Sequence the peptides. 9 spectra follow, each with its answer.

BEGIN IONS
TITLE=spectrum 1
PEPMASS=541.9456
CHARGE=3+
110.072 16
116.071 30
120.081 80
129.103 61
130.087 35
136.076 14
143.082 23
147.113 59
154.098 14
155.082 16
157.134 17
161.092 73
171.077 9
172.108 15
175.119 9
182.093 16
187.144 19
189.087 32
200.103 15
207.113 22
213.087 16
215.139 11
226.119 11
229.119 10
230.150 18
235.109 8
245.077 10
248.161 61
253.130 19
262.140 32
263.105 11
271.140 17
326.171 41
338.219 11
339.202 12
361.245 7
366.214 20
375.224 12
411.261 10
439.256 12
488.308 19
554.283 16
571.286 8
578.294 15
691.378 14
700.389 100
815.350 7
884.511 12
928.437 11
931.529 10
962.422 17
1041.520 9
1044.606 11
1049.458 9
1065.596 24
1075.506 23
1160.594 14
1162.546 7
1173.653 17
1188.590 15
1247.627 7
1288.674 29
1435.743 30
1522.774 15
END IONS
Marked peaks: y2-NH3++ (116.071) | Imm-F (120.081) | y1-H2O+ (129.103) | y1-NH3+ (130.087) | y1+ (147.113) | a2+ (161.092) | b2-H2O+ (171.077) | internal-IT-CO (187.144) | b2+ (189.087) | internal-SF-CO (207.113) | internal-IT (215.139) | y2-H2O+ (230.150) | internal-SF (235.109) | internal-DE (245.077) | y2+ (248.161) | internal-FD (263.105) | y3+ (361.245) | y6-H2O+ (700.389) | y8+ (931.529) | y9+ (1044.606) | y10+ (1173.653) | y11+ (1288.674) | y12+ (1435.743) | y13+ (1522.774)
Sequence: TSFDELGRDELITK
Chance of being right: 99%
Elemental formula: C70H114N18O26

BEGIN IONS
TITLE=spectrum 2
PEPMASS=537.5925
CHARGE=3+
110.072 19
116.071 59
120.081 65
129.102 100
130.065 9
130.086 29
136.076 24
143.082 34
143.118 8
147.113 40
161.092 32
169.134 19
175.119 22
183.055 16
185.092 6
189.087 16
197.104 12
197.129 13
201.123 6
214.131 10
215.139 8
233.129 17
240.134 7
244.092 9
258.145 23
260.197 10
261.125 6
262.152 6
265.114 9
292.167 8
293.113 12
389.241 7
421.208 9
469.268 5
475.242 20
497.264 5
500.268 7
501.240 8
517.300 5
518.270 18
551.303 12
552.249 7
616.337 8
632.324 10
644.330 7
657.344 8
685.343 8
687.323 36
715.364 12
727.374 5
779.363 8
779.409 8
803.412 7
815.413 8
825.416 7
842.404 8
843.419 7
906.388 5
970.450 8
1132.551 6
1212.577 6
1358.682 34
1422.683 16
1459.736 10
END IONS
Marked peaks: Imm-F (120.081) | y1-H2O+ (129.102) | y1-NH3+ (130.086) | y1+ (147.113) | a2+ (161.092) | b2+ (189.087) | y2-H2O+ (258.145) | y3+ (389.241) | internal-GRPW (497.264) | y4-NH3+ (500.268) | y4+ (517.300) | y5+ (632.324) | a6+ (657.344) | b6+ (685.343) | y6-CH4SO+ (715.364) | y6+ (779.363) | y11-CH4SO+ (1358.682) | y11+ (1422.683) | y12-CH4SO+ (1459.736)
Sequence: STGRPWFM[Oxidation]DQLEK
Chance of being right: 99%
Elemental formula: C71H107N19O22S

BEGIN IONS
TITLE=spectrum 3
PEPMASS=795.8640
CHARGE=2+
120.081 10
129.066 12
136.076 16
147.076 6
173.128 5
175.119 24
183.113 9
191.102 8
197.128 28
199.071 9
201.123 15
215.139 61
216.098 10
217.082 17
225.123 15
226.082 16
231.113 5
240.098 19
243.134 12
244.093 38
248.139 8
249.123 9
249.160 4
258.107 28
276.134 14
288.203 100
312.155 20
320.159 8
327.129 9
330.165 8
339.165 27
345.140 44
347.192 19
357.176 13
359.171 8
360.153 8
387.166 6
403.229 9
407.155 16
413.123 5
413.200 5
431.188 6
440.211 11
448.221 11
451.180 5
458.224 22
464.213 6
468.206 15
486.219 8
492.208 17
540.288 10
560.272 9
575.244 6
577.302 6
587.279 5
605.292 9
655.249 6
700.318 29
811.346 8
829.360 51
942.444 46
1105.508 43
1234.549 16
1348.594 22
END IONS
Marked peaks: Imm-Y (136.076) | y1+ (175.119) | a2+ (215.139) | internal-NE-CO (216.098) | b2-H2O+ (225.123) | internal-NE-H2O (226.082) | b2+ (243.134) | internal-NE (244.093) | y2+ (288.203) | b3-H2O+ (339.165) | b3+ (357.176) | y3+ (403.229) | internal-NEY (407.155) | internal-C[Carbamidomethyl]HD (413.123) | a4+ (458.224) | b4-H2O+ (468.206) | b4+ (486.219) | y4+ (540.288) | y5+ (700.318) | y6-H2O+ (811.346) | y6+ (829.360) | y7+ (942.444) | y8+ (1105.508) | y9+ (1234.549) | y10+ (1348.594)
Sequence: EINEYIEC[Carbamidomethyl]HDIR
Chance of being right: 99%
Elemental formula: C67H103N19O24S

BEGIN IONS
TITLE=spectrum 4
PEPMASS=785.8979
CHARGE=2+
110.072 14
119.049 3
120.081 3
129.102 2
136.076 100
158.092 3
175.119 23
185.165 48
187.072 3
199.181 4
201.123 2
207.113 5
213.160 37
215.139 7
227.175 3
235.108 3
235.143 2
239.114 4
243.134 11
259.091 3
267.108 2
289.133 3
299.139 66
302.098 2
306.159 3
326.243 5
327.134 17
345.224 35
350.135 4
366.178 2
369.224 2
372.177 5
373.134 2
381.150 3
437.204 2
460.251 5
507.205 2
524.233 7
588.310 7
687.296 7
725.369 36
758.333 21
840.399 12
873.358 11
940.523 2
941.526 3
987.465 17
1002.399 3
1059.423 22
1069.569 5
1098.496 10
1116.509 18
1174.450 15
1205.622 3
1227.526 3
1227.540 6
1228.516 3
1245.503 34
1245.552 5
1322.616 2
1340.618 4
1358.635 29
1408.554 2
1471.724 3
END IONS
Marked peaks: Imm-H (110.072) | Imm-F (120.081) | y1-NH3+ (158.092) | y1+ (175.119) | a2+ (185.165) | internal-IL-CO (199.181) | b2+ (213.160) | internal-LE-CO (215.139) | internal-IL (227.175) | internal-LE (243.134) | internal-EE (259.091) | b3+ (326.243) | y3+ (345.224) | internal-LEE (372.177) | internal-DHQ (381.150) | y4+ (460.251) | y5+ (588.310) | y6+ (725.369) | y7+ (840.399) | y8+ (987.465) | y9-H2O+ (1098.496) | y9+ (1116.509) | y10-H2O+ (1227.540) | y10-NH3+ (1228.516) | y10+ (1245.552) | y11-H2O+ (1340.618) | y11+ (1358.635) | y12+ (1471.724)
Sequence: VILEEFDHQDGLR
Chance of being right: 99%
Elemental formula: C69H107N19O23

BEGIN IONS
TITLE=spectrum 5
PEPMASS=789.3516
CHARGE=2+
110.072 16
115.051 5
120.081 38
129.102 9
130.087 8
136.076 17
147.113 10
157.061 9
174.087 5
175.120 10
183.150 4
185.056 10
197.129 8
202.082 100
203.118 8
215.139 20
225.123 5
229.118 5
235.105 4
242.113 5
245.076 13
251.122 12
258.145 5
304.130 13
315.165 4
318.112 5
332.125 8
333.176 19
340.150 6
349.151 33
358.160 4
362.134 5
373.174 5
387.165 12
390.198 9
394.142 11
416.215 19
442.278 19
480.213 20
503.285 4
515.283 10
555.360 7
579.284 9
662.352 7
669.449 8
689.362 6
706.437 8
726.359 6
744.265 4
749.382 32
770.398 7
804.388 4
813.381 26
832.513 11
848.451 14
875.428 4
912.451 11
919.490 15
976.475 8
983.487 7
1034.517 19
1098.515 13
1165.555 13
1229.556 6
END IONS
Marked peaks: Imm-F (120.081) | y1-H2O+ (129.102) | y1-NH3+ (130.087) | y1+ (147.113) | a2+ (174.087) | b2-NH3+ (185.056) | b2+ (202.082) | y2-H2O+ (258.145) | y3-H2O+ (315.165) | internal-MDA (318.112) | b3-NH3+ (332.125) | y3+ (333.176) | b3+ (349.151) | internal-DAVS (373.174) | internal-FMD (394.142) | y4-CH4SO+ (416.215) | y4+ (480.213) | y5-CH4SO+ (515.283) | y5+ (579.284) | y6-CH4SO+ (662.352) | y7-CH4SO+ (749.382) | y7+ (813.381) | y8-CH4SO+ (848.451) | y8+ (912.451) | y9-CH4SO+ (919.490) | y9+ (983.487) | y10-CH4SO+ (1034.517) | y10+ (1098.515) | y11-CH4SO+ (1165.555) | y11+ (1229.556)
Sequence: SNFMDAVSFVM[Oxidation]GEK
Chance of being right: 99%
Elemental formula: C68H104N16O23S2

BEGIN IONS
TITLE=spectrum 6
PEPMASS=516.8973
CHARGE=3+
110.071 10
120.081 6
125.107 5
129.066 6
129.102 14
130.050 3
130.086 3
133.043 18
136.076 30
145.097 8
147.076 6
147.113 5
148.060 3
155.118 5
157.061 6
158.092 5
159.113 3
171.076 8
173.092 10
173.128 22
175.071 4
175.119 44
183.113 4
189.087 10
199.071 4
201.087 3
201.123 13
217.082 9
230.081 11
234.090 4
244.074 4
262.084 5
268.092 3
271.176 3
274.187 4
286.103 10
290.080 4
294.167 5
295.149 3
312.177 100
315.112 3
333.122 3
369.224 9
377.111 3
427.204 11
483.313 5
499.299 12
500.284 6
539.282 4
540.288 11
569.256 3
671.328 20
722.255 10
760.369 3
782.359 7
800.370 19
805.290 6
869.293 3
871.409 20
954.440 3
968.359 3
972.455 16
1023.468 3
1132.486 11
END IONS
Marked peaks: Imm-H (110.071) | Imm-C(cam) (133.043) | internal-TA-CO (145.097) | internal-SS-CO (147.076) | internal-SS-H2O (157.061) | y1-NH3+ (158.092) | internal-TA (173.092) | a2+ (173.128) | internal-SS (175.071) | y1+ (175.119) | b2-H2O+ (183.113) | internal-SE-CO (189.087) | internal-SE-H2O (199.071) | internal-AE (201.087) | b2+ (201.123) | internal-SE (217.082) | internal-C[Carbamidomethyl]T-CO (234.090) | internal-C[Carbamidomethyl]T-H2O (244.074) | internal-C[Carbamidomethyl]T (262.084) | internal-EC[Carbamidomethyl] (290.080) | y2-H2O+ (294.167) | y2-NH3+ (295.149) | y2+ (312.177) | internal-C[Carbamidomethyl]TA-H2O (315.112) | internal-C[Carbamidomethyl]TA (333.122) | internal-SEC[Carbamidomethyl] (377.111) | y3+ (427.204) | y4+ (540.288) | y5+ (671.328) | y6-H2O+ (782.359) | y6+ (800.370) | y7+ (871.409) | y8-H2O+ (954.440) | y8+ (972.455) | y9+ (1132.486)
Sequence: LSSEC[Carbamidomethyl]TAEMIDHR
Chance of being right: 99%
Elemental formula: C61H101N19O24S2

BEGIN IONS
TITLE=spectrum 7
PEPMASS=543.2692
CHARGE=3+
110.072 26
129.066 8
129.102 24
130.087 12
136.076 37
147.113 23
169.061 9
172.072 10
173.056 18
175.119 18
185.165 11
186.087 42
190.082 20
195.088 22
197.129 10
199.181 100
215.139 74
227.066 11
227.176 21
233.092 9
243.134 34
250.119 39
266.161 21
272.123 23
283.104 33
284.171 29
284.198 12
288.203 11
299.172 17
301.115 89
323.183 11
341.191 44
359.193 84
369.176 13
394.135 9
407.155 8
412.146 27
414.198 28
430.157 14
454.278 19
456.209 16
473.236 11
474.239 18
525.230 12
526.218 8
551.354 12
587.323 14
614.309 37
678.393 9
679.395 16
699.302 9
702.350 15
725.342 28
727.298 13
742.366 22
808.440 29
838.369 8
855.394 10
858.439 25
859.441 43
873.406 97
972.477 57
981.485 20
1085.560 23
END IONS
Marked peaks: Imm-H (110.072) | y1-H2O+ (129.102) | y1-NH3+ (130.087) | y1+ (147.113) | a2+ (215.139) | b2+ (243.134) | y2-H2O+ (266.161) | y2+ (284.171) | internal-GQL (299.172) | internal-DGQ (301.115) | y3-H2O+ (323.183) | y3+ (341.191) | internal-DGQL (414.198) | internal-EDGQ (430.157) | y4+ (454.278) | b5-H2O+ (525.230) | b5-NH3+ (526.218) | y5+ (614.309) | y6-NH3+ (725.342) | y6+ (742.366) | y7+ (873.406) | y8+ (972.477) | y9+ (1085.560)
Sequence: IEDGQLVMQC[Carbamidomethyl]LGHK
Chance of being right: 99%
Elemental formula: C68H114N20O22S2

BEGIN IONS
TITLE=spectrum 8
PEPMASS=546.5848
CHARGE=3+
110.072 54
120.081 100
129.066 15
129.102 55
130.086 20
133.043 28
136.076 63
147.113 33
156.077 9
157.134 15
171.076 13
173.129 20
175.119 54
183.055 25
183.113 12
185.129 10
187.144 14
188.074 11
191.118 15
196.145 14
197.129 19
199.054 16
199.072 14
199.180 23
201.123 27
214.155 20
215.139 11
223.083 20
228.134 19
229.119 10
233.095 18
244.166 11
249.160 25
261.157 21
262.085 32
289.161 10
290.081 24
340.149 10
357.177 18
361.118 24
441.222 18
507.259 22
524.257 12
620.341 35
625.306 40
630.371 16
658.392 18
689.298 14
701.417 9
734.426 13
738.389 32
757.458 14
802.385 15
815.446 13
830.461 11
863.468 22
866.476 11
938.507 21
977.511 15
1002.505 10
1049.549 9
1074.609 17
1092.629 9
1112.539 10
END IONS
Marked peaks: Imm-H (110.072) | Imm-F (120.081) | a1+ (133.043) | y1+ (175.119) | a2+ (262.085) | b2+ (290.081) | b3+ (361.118) | y3+ (441.222) | y4-CH4SO+ (524.257) | y5-CH4SO+ (625.306) | y5+ (689.298) | y6-CH4SO+ (738.389) | y6+ (802.385) | y8-CH4SO+ (938.507) | y8+ (1002.505)
Sequence: C[Carbamidomethyl]EAFQSLLTM[Oxidation]HER
Chance of being right: 99%
Elemental formula: C68H108N20O23S2

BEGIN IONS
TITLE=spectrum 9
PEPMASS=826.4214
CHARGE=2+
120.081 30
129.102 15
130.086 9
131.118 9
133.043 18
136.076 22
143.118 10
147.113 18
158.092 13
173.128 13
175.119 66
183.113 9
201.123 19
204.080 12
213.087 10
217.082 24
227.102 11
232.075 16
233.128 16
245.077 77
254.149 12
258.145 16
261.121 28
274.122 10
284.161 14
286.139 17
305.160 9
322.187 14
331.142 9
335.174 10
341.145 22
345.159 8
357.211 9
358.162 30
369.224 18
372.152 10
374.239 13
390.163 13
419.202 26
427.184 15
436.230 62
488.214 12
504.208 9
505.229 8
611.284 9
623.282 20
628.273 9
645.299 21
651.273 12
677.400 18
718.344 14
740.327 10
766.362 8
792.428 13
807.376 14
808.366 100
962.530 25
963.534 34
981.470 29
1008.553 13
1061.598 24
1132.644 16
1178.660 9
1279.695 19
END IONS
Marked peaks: Imm-F (120.081) | y1-H2O+ (129.102) | y1-NH3+ (130.086) | y1+ (147.113) | a2+ (173.128) | b2-H2O+ (183.113) | b2+ (201.123) | b3-H2O+ (284.161) | y3+ (335.174) | y5+ (611.284) | y6+ (740.327) | y8+ (981.470)
Sequence: LSTANAIIQEFEGMK
Chance of being right: 90%
Elemental formula: C72H118N18O24S

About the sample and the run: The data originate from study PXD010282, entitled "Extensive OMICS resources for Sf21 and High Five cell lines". Organisms in this study: Spodoptera frugiperda and Trichoplusia ni. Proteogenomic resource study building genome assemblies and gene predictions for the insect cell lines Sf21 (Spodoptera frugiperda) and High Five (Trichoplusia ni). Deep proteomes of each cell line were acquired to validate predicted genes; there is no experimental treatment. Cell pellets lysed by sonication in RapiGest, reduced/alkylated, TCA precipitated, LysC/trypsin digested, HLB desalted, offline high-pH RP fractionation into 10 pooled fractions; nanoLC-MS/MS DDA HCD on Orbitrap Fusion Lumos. Protease for the digest: trypsin. Multiply charged fragments may be listed at their singly charged m/z, since the data were charge-deconvoluted.